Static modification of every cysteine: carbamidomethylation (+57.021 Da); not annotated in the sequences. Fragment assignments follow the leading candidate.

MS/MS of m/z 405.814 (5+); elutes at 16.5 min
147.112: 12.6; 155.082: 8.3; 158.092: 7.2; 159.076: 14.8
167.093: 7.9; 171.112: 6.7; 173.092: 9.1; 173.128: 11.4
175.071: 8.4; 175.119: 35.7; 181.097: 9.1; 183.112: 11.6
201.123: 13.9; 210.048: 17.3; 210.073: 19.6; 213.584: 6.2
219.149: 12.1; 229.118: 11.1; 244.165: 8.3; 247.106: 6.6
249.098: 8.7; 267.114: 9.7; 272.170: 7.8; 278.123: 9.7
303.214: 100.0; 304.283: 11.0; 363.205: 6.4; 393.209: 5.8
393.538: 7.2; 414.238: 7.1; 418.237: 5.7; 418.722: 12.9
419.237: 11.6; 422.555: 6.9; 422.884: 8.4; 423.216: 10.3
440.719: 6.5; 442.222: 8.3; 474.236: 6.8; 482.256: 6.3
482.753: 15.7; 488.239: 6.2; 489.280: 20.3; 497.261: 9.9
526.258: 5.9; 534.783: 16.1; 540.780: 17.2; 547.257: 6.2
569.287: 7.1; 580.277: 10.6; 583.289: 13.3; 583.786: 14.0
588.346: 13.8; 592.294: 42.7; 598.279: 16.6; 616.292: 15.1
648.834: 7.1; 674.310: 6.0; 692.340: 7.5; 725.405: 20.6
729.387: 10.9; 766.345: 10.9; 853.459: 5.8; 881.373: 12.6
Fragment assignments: 175.119: y1, 303.214: y2, 418.237: y3, 489.280: y4, 588.346: y5, 725.405: y6, 363.205: y6^2, 853.459: y7, 534.783: y9^2, 592.294: y10^2, 648.834: y11^2, 229.118: b2, 729.387: b7, 158.092: y1-17, 418.722: y7-17^2, 482.256: y8-18^2, 482.753: y8-17^2, 583.289: y10-18^2, 583.786: y10-17^2, 201.123: a2, 171.112: int(VA)
Proposed peptides:
* LDSKPTSLDSQQHVADKR, probability 99%
Calculated mass: 2024.0287 Da
Share of listed intensity explained: 48%
Cleavages seen: 11 of 17
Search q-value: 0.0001
Protein: Serine/threonine-protein kinase ROP18 (ROP18, Q2PAY2)
Position in protein: 55-72

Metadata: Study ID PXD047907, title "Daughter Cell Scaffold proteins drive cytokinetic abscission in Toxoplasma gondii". Sample organism: Toxoplasma gondii GT1. Experimental condition: material: tachyzoites. Proteins were proteolysed with trypsin. The data come from Q Exactive.